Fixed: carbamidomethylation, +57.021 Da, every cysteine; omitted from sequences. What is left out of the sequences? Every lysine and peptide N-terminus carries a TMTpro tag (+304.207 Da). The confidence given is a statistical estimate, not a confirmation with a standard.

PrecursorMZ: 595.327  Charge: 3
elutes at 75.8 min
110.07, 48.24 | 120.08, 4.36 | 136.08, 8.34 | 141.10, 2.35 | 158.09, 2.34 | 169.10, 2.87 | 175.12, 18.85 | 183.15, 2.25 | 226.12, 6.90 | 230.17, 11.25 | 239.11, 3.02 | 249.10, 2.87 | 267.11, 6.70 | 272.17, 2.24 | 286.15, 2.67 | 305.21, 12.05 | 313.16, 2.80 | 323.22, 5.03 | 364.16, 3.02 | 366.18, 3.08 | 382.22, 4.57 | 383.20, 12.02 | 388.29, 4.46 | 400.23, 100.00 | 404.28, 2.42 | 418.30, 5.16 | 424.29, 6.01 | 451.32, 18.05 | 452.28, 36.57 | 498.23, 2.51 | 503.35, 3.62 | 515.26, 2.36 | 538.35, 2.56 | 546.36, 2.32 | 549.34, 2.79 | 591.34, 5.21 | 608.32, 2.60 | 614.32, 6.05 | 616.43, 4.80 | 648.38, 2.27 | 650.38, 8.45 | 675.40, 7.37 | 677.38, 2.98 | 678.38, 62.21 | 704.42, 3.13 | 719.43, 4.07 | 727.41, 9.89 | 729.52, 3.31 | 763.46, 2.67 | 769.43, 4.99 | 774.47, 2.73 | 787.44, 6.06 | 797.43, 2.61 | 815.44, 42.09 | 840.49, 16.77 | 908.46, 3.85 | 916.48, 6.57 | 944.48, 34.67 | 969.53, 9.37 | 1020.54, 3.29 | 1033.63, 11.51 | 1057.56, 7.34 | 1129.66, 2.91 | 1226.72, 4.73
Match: FPEHELIVDPQR
Conf.: 99%
Mods: only the fixed ones
Elemental formula: C75[13C]7H127N19[15N]2O23
Calculated mass: 1782.9589 Da
Share of listed intensity explained: 76%
Cleavages seen: 10 of 11
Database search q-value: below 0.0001
From protein: Hypoxia up-regulated protein 1 (Hyou1, Q9JKR6)
Identified fragments: 175.12 -> y1, 400.23 -> y3, 515.26 -> y4, 614.32 -> y5, 727.41 -> y6, 840.49 -> y7, 969.53 -> y8, 452.28 -> b1, 549.34 -> b2, 678.38 -> b3, 815.44 -> b4, 944.48 -> b5, 1057.56 -> b6, 158.09 -> y1-NH3, 286.15 -> y2-NH3, 382.22 -> y3-H2O, 383.20 -> y3-NH3, 498.23 -> y4-NH3, 797.43 -> b4-H2O, 424.29 -> a1, 650.38 -> a3, 787.44 -> a4, 916.48 -> a5, 226.12 -> int PQ, 239.11 -> int EH-CO, 249.10 -> int EH-H2O, 267.11 -> int EH, 364.16 -> int PEH, 110.07 -> immonium H, 120.08 -> immonium F, 305.21 -> cleaved tag

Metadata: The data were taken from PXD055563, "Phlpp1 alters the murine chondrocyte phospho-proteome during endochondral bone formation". The sample was obtained from Mus musculus. Recorded for this sample: material: chondrocytes; extract: total protein (unenriched); fraction: 09. The digesting enzyme was trypsin. Measured on Orbitrap Fusion Lumos.